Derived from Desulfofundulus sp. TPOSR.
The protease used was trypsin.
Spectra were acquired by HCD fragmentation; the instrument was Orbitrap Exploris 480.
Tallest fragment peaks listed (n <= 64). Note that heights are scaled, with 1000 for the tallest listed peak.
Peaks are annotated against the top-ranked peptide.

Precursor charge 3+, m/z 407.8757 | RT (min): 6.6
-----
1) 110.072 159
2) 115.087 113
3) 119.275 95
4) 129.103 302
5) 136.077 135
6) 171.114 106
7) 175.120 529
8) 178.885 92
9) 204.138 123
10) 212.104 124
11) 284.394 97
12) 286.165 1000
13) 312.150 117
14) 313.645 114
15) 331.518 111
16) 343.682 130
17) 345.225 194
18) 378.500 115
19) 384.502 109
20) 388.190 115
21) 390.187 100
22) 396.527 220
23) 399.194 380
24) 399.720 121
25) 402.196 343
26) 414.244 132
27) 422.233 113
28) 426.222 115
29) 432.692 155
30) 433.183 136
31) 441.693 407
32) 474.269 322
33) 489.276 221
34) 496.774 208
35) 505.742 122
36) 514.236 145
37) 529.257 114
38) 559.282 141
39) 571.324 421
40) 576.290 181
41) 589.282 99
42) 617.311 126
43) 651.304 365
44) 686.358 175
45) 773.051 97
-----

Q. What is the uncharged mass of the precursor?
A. 1220.605 Da = 3 × (m/z − 1.00728).

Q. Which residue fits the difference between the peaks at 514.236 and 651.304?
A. Peak-to-peak difference 137.068; matches histidine (H), residue mass 137.059.

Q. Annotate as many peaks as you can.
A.
- 175.12: y1 +R
- 345.23: y3 +AV
- 474.27: y4 +E
- 571.32: y5 +P
- 286.17: y5++
- 496.77: y8++ +QRH
- 331.52: y8+++
- 514.24: b4
- 651.30: b5 +H
- 402.20: precursor-NH3+++
- 171.11: internal AV
- 110.07: imm. H

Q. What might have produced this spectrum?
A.
1. NDQRHPEAVR	98%